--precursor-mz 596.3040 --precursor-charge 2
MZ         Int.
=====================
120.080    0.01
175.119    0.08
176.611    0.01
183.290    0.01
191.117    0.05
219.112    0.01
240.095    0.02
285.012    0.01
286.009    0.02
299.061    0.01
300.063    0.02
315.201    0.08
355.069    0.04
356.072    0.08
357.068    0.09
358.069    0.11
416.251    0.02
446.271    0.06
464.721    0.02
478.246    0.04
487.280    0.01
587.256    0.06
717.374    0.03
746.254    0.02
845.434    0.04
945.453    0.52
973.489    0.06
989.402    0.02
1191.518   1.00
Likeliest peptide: AFQQTEATPAK
ID confidence: 90%
Molecular formula: C52H82N14O18
Monoisotopic mass: 1190.5932 Da
Mass error: +0.2 ppm
Matched intensity: 14%
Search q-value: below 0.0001
Protein match: RNA-binding protein fusilli isoform X2 (LOC113494280, A0A7E5VJ40)
Protein positions: 658-668
Species: Trichoplusia ni
Order taken from the database: A1-F2, T5-E6, P9-K11
What each peak is:
imm(F): 120.080
a2: 191.117
b2: 219.112
y3: 315.201
y4: 416.251
y9-H2O²⁺: 478.246
y5: 487.280
y7: 717.374
y8: 845.434
y9: 973.489

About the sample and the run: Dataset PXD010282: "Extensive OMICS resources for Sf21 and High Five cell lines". Organisms in this study: Spodoptera frugiperda and Trichoplusia ni. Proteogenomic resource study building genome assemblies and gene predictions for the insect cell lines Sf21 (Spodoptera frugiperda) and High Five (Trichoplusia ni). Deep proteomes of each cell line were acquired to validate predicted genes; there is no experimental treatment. Sample details: strain: High Five; material: cells; extract: tryptic peptides, high pH reversed-phase prefractionated; method: MaxQuant Andromeda peak list, HCD FTMS. Enzymatic digestion was performed using trypsin. Note that fragments of known charge are reported as if singly charged.